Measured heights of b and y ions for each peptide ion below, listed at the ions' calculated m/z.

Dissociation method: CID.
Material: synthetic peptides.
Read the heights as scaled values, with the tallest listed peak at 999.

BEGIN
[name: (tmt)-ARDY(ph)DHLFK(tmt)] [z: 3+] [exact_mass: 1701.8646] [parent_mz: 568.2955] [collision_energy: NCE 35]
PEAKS
188.642 : 10 = y1++,
229.158 : 30 = b2++,
286.671 : 120 = b3++,
301.207 : 110 = b1,
376.276 : 170 = y1,
387.247 : 170 = y4++,
408.186 : 40 = b4++,
457.308 : 100 = b2,
465.700 : 999 = b5++,
523.344 : 729 = y2,
534.229 : 669 = b6++,
572.335 : 20 = b3,
590.771 : 340 = b7++,
623.789 : 30 = y7++,
636.428 : 270 = y3,
664.305 : 90 = b8++,
701.840 : 20 = y8++,
773.487 : 669 = y4,
888.514 : 20 = y5,
930.392 : 140 = b5,
1067.451 : 20 = b6,
1131.544 : 10 = y6
END

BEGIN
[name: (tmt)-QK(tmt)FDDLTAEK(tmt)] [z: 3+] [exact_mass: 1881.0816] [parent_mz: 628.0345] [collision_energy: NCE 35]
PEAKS
358.229 : 40 = b1,
376.276 : 60 = y1,
431.781 : 30 = b3++,
453.261 : 10 = y6++,
489.295 : 649 = b4++,
505.318 : 80 = y2,
510.774 : 20 = y7++,
546.808 : 999 = b5++,
576.355 : 110 = y3,
603.350 : 150 = b6++,
653.874 : 130 = b7++,
677.403 : 120 = y4,
689.393 : 70 = b8++,
715.487 : 10 = b2,
753.914 : 110 = b9++,
762.937 : 70 = y9++,
790.487 : 290 = y5,
862.555 : 120 = b3,
905.514 : 170 = y6,
1020.541 : 20 = y7,
1092.609 : 10 = b5
END

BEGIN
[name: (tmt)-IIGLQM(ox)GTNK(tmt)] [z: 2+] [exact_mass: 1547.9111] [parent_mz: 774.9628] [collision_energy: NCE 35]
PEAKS
343.254 : 779 = b1,
376.276 : 480 = y1,
398.215 : 40 = y5++,
456.338 : 999 = b2,
462.245 : 30 = y6++,
490.319 : 240 = y2,
513.360 : 350 = b3,
547.297 : 40 = y8++,
591.366 : 130 = y3,
603.839 : 230 = y9++,
626.444 : 529 = b4,
648.388 : 679 = y4,
754.502 : 629 = b5,
795.423 : 320 = y5,
901.538 : 290 = b6,
923.482 : 280 = y6,
958.559 : 90 = b7,
1036.566 : 140 = y7,
1059.607 : 80 = b8,
1093.587 : 669 = y8,
1173.650 : 40 = b9,
1206.671 : 729 = y9
END

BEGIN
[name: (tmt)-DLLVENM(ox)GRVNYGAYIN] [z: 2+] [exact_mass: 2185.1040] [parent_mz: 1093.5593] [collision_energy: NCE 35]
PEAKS
345.197 : 107 = b1,
458.281 : 107 = b2,
571.365 : 214 = b3,
670.434 : 178 = b4,
743.898 : 36 = b11++,
799.476 : 178 = b5,
825.430 : 107 = b12++,
853.940 : 107 = b13++,
889.459 : 464 = b14++,
913.519 : 71 = b6,
970.991 : 999 = b15++,
1027.533 : 500 = b16++,
1060.555 : 71 = b7,
1126.564 : 36 = y10,
1273.677 : 71 = b9,
1372.746 : 71 = b10,
1387.642 : 71 = y12,
1486.789 : 36 = b11,
1516.685 : 71 = y13,
1615.753 : 36 = y14,
1777.910 : 71 = b14,
1841.921 : 36 = y16
END

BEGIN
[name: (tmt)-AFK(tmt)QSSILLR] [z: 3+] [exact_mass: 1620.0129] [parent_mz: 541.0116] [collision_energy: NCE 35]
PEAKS
175.119 : 163 = y1,
301.207 : 70 = b1,
401.287 : 46 = y3,
403.270 : 139 = b3++,
448.276 : 46 = b2,
467.300 : 163 = b4++,
510.816 : 93 = b5++,
514.371 : 46 = y4,
554.332 : 372 = b6++,
587.379 : 93 = y8++,
601.403 : 139 = y5,
610.874 : 720 = b7++,
660.914 : 186 = y9++,
667.416 : 999 = b8++,
688.435 : 93 = y6,
723.958 : 372 = b9++,
816.494 : 46 = y7
END

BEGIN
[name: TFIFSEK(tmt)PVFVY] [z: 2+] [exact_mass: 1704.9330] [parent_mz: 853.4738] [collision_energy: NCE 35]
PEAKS
281.150 : 10 = y2,
362.207 : 20 = b3,
428.218 : 20 = y3,
509.276 : 20 = b4,
541.808 : 20 = b7++,
590.334 : 20 = b8++,
596.308 : 10 = b5,
624.339 : 300 = y5,
639.868 : 60 = b9++,
672.874 : 40 = y9++,
713.403 : 330 = b10++,
725.350 : 30 = b6,
729.416 : 60 = y10++,
762.937 : 999 = b11++,
981.597 : 100 = y6,
1082.608 : 450 = b7,
1110.640 : 30 = y7,
1197.672 : 60 = y8,
1278.729 : 80 = b9,
1344.740 : 30 = y9,
1425.798 : 30 = b10
END

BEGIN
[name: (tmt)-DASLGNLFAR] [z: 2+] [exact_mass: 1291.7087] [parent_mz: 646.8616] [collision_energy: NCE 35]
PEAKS
246.156 : 40 = y2,
345.197 : 599 = b1,
393.224 : 70 = y3,
416.234 : 210 = b2,
474.767 : 50 = y9++,
503.266 : 330 = b3,
506.309 : 110 = y4,
616.350 : 370 = b4,
620.352 : 60 = y5,
673.372 : 160 = b5,
677.373 : 350 = y6,
787.415 : 849 = b6,
790.457 : 240 = y7,
877.489 : 470 = y8,
900.499 : 739 = b7,
948.526 : 999 = y9,
1047.567 : 450 = b8,
1118.604 : 390 = b9
END

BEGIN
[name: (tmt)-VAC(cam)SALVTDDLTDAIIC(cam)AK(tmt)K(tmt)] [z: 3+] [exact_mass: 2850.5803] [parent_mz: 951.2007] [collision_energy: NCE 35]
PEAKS
329.239 : 90 = b1,
367.270 : 10 = y2++,
376.276 : 170 = y1,
400.276 : 60 = b2,
402.789 : 20 = y3++,
482.804 : 60 = y4++,
539.346 : 150 = y5++,
560.306 : 70 = b3,
595.888 : 60 = y6++,
647.338 : 100 = b4,
688.920 : 100 = y8++,
718.376 : 270 = b5,
733.534 : 150 = y2,
739.444 : 110 = y9++,
804.571 : 200 = y3,
831.460 : 500 = b6,
853.500 : 310 = y11++,
911.013 : 130 = y12++,
930.528 : 999 = b7,
961.537 : 120 = y13++,
964.601 : 360 = y4,
1011.071 : 60 = y14++,
1031.576 : 90 = b8,
1067.613 : 120 = y15++,
1077.685 : 420 = y5,
1103.132 : 60 = y16++,
1146.603 : 240 = b9,
1190.770 : 140 = y6,
1226.663 : 120 = y18++,
1238.663 : 170 = b19++,
1261.630 : 260 = b10,
1374.714 : 50 = b11,
1376.834 : 70 = y8,
1475.761 : 10 = b12,
1477.881 : 50 = y9,
1590.965 : 100 = y10,
1661.825 : 40 = b14,
1705.992 : 10 = y11,
1774.909 : 20 = b15
END

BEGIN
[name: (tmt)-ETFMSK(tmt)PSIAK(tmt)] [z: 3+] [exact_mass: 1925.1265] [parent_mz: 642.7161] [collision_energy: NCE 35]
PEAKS
359.213 : 91 = b1,
376.276 : 145 = y1,
447.313 : 145 = y2,
460.260 : 73 = b2,
551.373 : 73 = y6++,
560.397 : 91 = y3,
591.833 : 999 = b6++,
594.889 : 164 = y7++,
607.329 : 73 = b3,
647.429 : 36 = y4,
660.410 : 109 = y8++,
683.876 : 91 = b8++,
733.944 : 164 = y9++,
738.369 : 73 = b4,
740.418 : 164 = b9++,
744.482 : 654 = y5,
775.936 : 164 = b10++,
784.468 : 418 = y10++,
825.401 : 54 = b5,
1182.659 : 18 = b6
END

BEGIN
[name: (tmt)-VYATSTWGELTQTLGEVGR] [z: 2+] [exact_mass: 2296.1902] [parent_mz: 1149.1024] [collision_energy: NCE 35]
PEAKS
329.239 : 100 = b1,
331.209 : 40 = y3,
460.251 : 20 = y4,
492.302 : 400 = b2,
517.273 : 160 = y5,
563.339 : 400 = b3,
630.357 : 120 = y6,
664.387 : 330 = b4,
723.373 : 50 = y13++,
731.405 : 200 = y7,
751.419 : 240 = b5,
773.897 : 10 = y14++,
817.413 : 20 = y15++,
852.466 : 300 = b6,
859.463 : 180 = y8,
903.455 : 10 = y17++,
960.511 : 420 = y9,
984.987 : 10 = y18++,
1038.546 : 190 = b7,
1073.595 : 559 = y10,
1095.567 : 190 = b8,
1202.638 : 180 = y11,
1224.610 : 500 = b9,
1259.659 : 999 = y12,
1337.694 : 310 = b10,
1438.742 : 160 = b11,
1445.738 : 649 = y13,
1546.786 : 350 = y14,
1566.800 : 110 = b12,
1633.818 : 460 = y15,
1667.848 : 70 = b13,
1734.866 : 390 = y16,
1780.932 : 50 = b14,
1805.903 : 300 = y17,
1837.953 : 30 = b15,
1966.996 : 90 = b16,
1968.966 : 490 = y18
END

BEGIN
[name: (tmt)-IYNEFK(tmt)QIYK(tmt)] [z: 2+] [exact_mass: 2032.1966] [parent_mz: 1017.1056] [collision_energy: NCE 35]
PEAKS
343.254 : 220 = b1,
376.276 : 420 = y1,
506.318 : 230 = b2,
539.339 : 819 = y2,
569.373 : 60 = y5++,
620.361 : 240 = b3,
627.368 : 140 = b6++,
642.908 : 360 = y6++,
652.423 : 390 = y3,
691.398 : 350 = b7++,
707.429 : 150 = y7++,
747.940 : 440 = b8++,
749.403 : 619 = b4,
764.450 : 230 = y8++,
780.482 : 450 = y4,
829.471 : 509 = b9++,
845.982 : 999 = y9++,
896.472 : 270 = b5,
1137.740 : 470 = y5,
1253.729 : 649 = b6,
1284.808 : 689 = y6,
1381.788 : 629 = b7,
1413.851 : 250 = y7,
1494.872 : 919 = b8,
1527.894 : 410 = y8,
1657.935 : 709 = b9,
1690.957 : 669 = y9
END

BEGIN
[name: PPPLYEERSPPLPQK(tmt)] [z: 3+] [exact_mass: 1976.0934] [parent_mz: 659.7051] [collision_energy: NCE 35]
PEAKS
301.197 : 132 = y3++,
376.276 : 94 = y1,
454.792 : 57 = y6++,
491.753 : 19 = b8++,
504.334 : 38 = y2,
535.269 : 75 = b9++,
568.313 : 38 = b5,
576.359 : 57 = y8++,
583.796 : 19 = b10++,
601.387 : 302 = y3,
632.322 : 57 = b11++,
640.880 : 207 = y9++,
688.864 : 94 = b12++,
697.356 : 38 = b6,
705.401 : 94 = y10++,
786.933 : 302 = y11++,
801.420 : 19 = b14++,
811.524 : 19 = y5,
826.398 : 19 = b7,
843.475 : 94 = y12++,
892.001 : 999 = y13++,
908.577 : 38 = y6,
940.528 : 132 = y14++
END